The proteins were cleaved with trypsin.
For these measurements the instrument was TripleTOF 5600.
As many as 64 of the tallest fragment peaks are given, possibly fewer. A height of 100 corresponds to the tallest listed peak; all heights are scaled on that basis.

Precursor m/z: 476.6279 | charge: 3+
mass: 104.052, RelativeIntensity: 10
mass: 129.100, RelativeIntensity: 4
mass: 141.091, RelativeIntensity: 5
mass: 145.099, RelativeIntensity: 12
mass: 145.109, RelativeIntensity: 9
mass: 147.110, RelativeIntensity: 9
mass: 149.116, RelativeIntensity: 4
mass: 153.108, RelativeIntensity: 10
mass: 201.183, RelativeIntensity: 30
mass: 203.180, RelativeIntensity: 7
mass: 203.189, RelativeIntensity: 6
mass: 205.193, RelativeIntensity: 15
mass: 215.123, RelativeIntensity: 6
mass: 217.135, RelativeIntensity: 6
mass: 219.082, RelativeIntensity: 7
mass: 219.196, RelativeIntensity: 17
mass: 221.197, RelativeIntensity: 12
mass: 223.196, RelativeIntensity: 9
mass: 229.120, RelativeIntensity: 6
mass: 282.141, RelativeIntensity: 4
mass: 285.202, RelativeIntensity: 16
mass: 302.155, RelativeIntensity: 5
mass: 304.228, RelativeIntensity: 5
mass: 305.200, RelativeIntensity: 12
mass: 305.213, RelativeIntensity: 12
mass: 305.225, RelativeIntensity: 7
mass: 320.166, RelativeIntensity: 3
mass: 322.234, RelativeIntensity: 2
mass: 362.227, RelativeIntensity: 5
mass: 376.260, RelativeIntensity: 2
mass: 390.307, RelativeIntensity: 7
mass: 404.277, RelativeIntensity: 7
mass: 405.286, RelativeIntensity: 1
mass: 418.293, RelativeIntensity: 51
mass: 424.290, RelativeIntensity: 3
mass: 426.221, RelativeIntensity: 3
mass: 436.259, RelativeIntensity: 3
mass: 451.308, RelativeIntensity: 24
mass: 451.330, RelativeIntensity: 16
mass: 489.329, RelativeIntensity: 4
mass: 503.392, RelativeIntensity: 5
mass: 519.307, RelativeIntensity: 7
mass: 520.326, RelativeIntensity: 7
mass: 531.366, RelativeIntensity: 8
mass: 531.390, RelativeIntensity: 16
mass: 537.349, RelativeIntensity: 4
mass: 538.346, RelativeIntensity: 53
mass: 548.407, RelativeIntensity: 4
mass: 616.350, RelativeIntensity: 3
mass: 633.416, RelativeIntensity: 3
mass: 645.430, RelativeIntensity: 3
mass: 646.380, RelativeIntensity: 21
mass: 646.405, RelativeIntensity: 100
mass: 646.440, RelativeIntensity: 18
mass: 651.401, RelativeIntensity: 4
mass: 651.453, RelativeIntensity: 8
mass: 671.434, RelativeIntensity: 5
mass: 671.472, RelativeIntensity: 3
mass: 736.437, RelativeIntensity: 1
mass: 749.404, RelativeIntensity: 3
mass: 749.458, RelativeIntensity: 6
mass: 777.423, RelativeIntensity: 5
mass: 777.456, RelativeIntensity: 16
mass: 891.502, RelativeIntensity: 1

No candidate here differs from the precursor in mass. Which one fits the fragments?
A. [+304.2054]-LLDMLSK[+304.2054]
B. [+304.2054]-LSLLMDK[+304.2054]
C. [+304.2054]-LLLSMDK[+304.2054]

Choice A, [+304.2054]-LLDMLSK[+304.2054]. Looking at matched b and y ions, we get 5 for A, 1 for B and 2 for C.

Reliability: 0.85
Annotation: immonium M = 104.052, intact tag = 305.213, a1 = 390.307, b1 = 418.293, a2 = 503.392, b2 = 531.390, y2 = 538.346, y3-H2O = 633.416, b3 = 646.405, b4 = 777.456